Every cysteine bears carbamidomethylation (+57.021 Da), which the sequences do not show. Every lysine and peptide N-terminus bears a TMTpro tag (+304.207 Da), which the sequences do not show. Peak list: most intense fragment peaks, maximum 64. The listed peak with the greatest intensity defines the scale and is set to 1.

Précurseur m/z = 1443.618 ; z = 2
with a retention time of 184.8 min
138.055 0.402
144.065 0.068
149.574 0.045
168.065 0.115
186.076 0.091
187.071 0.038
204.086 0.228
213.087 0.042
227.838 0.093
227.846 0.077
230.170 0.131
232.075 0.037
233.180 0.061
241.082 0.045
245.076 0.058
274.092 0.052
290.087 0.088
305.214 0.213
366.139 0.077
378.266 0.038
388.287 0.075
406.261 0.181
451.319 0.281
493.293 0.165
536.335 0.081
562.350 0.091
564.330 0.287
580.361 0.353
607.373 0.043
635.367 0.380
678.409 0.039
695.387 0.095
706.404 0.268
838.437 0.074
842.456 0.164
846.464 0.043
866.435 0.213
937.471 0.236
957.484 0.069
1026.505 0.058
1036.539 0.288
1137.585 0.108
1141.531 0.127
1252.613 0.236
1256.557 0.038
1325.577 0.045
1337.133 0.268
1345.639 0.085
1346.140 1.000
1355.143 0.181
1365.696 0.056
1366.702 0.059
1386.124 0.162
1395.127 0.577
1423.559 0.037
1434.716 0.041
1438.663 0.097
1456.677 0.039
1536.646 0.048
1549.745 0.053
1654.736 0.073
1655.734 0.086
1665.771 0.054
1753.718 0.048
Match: TSAAACAVTDLS[+79.9663]DDS[+79.9663]DFDEK (99%)
Chemical formula: C101[13C]14H184N24[15N]4O51P2S
Theoretical neutral mass: 2885.2212 Da
Intensity explained: 50%
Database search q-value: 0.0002
Protein: Something about silencing protein 10 (UTP3, Q9NQZ2)
Location: 354-373
Precursor neutral mass: 2885.221 Da
Labelled peaks:
232.075,int. AC
245.076,int. DE
305.214,cleaved tag
378.266,a1
406.261,b1
451.319,y1
493.293,b2
536.335,a3
562.350,y2-H2O
564.330,b3
580.361,y2
607.373,a4
635.367,b4
678.409,a5
695.387,y3
706.404,b5
838.437,a6
842.456,y4
866.435,b6
937.471,b7
957.484,y5
1026.505,y6-H3PO4
1036.539,b8
1137.585,b9
1141.531,y7-H3PO4
1252.613,b10
1256.557,y8-H3PO4
1365.696,b11
1366.702,b11+i
1423.559,y9-H3PO4
1434.716,b12-H3PO4
1536.646,y10-H3PO4
1549.745,b13-H3PO4

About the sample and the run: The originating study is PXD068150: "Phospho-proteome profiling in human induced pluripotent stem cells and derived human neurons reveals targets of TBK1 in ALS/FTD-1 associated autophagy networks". The sample originates from Homo sapiens. The sample: method: TMTpro 18-plex, Orbitrap HCD MS2. enzyme=trypsin. The spectra were recorded with HCD fragmentation.